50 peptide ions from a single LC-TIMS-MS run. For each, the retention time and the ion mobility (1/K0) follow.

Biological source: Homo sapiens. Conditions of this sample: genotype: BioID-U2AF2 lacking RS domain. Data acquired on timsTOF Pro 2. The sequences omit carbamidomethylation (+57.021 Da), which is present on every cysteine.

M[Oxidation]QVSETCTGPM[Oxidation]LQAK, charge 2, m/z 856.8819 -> 1/K0 1.077, RT 39.6 min
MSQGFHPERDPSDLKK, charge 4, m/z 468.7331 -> 1/K0 0.851, RT 31.3 min
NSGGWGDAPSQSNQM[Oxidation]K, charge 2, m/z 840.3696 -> 1/K0 1.048, RT 31.7 min
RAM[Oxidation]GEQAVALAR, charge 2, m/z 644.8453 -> 1/K0 0.989, RT 30.2 min
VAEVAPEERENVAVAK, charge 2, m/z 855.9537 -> 1/K0 1.124, RT 39.9 min
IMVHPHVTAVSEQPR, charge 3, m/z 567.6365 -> 1/K0 0.883, RT 38.9 min
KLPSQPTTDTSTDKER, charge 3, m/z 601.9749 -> 1/K0 0.868, RT 26.2 min
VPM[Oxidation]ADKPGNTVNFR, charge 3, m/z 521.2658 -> 1/K0 0.905, RT 38.9 min
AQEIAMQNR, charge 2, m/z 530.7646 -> 1/K0 0.883, RT 32.8 min
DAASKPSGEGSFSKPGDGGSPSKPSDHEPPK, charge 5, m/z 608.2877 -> 1/K0 0.938, RT 28.8 min
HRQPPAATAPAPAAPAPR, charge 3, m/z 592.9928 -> 1/K0 0.925, RT 29.4 min
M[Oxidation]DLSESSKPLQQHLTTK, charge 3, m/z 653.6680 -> 1/K0 0.922, RT 41.5 min
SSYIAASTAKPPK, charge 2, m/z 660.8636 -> 1/K0 1.019, RT 32.1 min
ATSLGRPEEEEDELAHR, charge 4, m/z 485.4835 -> 1/K0 0.804, RT 41.0 min
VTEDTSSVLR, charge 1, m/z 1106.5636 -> 1/K0 1.422, RT 39.2 min
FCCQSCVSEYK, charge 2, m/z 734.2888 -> 1/K0 1.005, RT 39.0 min
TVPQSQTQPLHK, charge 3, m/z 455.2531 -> 1/K0 0.758, RT 29.3 min
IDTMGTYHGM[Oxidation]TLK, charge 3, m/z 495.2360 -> 1/K0 0.852, RT 41.5 min
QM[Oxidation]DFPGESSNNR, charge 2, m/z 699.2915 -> 1/K0 0.987, RT 33.8 min
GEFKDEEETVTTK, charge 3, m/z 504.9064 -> 1/K0 0.806, RT 34.0 min
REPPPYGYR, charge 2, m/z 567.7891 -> 1/K0 0.943, RT 30.7 min
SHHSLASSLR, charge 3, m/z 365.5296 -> 1/K0 0.746, RT 28.1 min
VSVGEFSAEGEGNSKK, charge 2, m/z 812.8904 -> 1/K0 1.126, RT 39.5 min
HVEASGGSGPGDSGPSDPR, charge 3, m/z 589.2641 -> 1/K0 0.831, RT 26.0 min
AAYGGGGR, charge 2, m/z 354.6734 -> 1/K0 0.723, RT 8.0 min
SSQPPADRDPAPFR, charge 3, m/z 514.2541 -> 1/K0 0.803, RT 36.3 min
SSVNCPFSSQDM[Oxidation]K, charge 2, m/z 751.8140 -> 1/K0 1.026, RT 37.8 min
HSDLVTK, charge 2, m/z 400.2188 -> 1/K0 0.805, RT 42.5 min
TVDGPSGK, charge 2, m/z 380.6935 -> 1/K0 0.737, RT 9.6 min
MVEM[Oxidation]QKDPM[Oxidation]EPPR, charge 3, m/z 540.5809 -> 1/K0 0.852, RT 27.2 min
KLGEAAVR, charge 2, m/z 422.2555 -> 1/K0 0.817, RT 40.5 min
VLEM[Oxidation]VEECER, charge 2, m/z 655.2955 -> 1/K0 0.957, RT 39.4 min
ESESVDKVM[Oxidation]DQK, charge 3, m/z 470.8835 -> 1/K0 0.775, RT 29.3 min
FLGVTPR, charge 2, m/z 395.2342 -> 1/K0 0.806, RT 36.8 min
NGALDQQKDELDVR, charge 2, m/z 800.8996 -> 1/K0 1.112, RT 42.5 min
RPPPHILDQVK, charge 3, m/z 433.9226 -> 1/K0 0.843, RT 35.2 min
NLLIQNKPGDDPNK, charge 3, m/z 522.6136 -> 1/K0 0.838, RT 38.7 min
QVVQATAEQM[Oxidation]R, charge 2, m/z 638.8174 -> 1/K0 0.942, RT 29.2 min
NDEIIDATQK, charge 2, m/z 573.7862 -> 1/K0 0.905, RT 39.7 min
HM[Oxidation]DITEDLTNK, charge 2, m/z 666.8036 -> 1/K0 0.958, RT 38.5 min
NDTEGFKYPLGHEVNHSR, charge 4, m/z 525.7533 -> 1/K0 0.838, RT 38.9 min
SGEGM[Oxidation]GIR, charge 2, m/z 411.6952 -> 1/K0 0.768, RT 8.1 min
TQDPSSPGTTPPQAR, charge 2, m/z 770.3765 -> 1/K0 1.029, RT 30.9 min
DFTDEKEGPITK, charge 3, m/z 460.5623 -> 1/K0 0.772, RT 40.2 min
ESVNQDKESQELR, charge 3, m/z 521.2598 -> 1/K0 0.832, RT 28.6 min
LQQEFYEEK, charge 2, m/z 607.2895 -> 1/K0 0.949, RT 42.4 min
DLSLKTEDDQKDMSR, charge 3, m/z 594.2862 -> 1/K0 0.902, RT 38.1 min
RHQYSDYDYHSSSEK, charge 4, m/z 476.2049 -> 1/K0 0.791, RT 14.0 min
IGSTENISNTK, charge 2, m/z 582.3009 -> 1/K0 0.910, RT 31.7 min
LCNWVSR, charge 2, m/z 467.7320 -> 1/K0 0.854, RT 42.3 min